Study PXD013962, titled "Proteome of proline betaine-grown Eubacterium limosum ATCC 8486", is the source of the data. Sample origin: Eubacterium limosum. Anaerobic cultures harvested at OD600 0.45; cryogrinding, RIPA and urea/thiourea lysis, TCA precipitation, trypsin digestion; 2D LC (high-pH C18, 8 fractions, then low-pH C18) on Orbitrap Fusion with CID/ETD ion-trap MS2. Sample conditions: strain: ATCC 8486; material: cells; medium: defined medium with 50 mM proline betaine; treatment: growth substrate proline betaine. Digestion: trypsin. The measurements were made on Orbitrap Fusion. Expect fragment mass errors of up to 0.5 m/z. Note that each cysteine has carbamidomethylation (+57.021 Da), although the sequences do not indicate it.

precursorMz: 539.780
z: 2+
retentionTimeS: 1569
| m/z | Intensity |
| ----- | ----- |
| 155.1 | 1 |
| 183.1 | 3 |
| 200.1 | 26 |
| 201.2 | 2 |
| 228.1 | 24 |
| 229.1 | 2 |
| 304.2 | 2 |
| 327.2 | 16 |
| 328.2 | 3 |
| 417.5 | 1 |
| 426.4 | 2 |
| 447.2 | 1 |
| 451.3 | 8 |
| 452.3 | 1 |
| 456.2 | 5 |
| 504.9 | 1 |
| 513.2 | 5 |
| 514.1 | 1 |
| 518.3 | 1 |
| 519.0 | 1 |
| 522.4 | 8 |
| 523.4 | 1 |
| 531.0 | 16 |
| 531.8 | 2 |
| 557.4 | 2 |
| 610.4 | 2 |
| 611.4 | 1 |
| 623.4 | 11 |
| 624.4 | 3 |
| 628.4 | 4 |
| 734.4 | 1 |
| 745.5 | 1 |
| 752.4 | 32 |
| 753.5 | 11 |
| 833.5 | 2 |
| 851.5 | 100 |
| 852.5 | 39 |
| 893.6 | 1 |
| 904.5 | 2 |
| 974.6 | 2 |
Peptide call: NIVETAFER (0.99)
Mods: none
Theoretical neutral mass: 1077.5455 Da
Residues whose order the peaks leave open: N1-I2
Explained peaks:
y_2: 304.2
y_3: 451.3
y_4: 522.4
y_5: 623.4
y_6: 752.4
y_7: 851.5
b_2: 228.1
b_3: 327.2
b_4: 456.2
b_5: 557.4
b_6: 628.4
b_8: 904.5
y_7-H2O: 833.5
b_6-H2O: 610.4
a_2: 200.1
precursor-H2O 2+: 531.0
y_3 13C: 452.3
y_4 13C: 523.4
y_5 13C: 624.4
y_6 13C: 753.5
y_7 13C: 852.5